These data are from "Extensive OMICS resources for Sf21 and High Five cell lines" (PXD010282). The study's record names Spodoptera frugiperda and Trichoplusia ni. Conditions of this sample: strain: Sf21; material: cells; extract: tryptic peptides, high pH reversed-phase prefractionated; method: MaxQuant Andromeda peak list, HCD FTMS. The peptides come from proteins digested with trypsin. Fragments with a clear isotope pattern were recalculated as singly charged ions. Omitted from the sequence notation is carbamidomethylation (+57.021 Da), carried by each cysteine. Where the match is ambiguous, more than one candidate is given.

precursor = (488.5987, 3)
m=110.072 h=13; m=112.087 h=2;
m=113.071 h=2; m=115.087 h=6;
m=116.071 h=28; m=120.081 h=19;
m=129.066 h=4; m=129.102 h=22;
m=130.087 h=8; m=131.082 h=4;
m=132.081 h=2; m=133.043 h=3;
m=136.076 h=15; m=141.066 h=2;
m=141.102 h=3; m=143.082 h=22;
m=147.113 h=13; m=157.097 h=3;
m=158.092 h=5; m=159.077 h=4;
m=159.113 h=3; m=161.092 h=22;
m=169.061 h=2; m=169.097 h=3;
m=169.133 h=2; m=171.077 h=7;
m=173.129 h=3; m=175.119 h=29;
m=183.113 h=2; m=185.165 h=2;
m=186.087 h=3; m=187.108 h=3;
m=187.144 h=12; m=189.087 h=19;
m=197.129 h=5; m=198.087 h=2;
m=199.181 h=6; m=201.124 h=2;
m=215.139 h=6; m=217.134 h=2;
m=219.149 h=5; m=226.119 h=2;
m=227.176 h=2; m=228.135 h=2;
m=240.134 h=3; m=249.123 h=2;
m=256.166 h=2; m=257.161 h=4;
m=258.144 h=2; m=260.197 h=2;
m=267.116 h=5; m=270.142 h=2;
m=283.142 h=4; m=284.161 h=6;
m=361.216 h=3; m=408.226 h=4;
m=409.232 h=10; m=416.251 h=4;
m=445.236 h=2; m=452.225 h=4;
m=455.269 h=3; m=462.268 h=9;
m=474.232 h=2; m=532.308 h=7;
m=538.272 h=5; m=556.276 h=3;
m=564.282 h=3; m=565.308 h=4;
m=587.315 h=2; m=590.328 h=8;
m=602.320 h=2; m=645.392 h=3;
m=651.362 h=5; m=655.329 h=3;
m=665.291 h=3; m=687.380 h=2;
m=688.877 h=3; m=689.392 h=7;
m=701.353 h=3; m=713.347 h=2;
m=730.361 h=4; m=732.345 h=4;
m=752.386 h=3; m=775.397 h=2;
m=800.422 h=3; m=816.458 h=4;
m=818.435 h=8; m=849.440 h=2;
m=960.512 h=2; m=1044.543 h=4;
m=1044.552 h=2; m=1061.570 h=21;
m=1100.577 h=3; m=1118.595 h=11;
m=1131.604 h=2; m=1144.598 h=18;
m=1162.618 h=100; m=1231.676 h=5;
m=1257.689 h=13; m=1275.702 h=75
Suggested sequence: STITSREVQTSVR
Match confidence: very high
Also possible: none found
Theoretical neutral mass: 1462.7740 Da; Mass error: +0.2 ppm; Intensity explained: 54%; Precursor neutral mass: 1462.774 Da; Residues the ladder does not order: S5-R6, S11-V12
Peak annotations: 112.09 imm. R-NH3, 158.09 y1-NH3, 159.11 int SV-CO, 161.09 a2, 169.10 int SV-H2O, 171.08 b2-H2O, 175.12 y1, 187.11 int SV, 187.14 int TI-CO, 189.09 b2, 197.13 int TI-H2O, 215.14 int TI, 228.14 int VQ, 257.16 y2-NH3, 284.16 b3-H2O, 361.22 y3, 445.24 y4-NH3, 462.27 y4, 474.23 int TSRE, 590.33 y5, 688.88 y12^2, 689.39 y6, 775.40 b7, 800.42 y7-H2O, 818.44 y7, 1044.54 y9-NH3, 1061.57 y9, 1144.60 y10-H2O, 1162.62 y10, 1257.69 y11-H2O, 1275.70 y11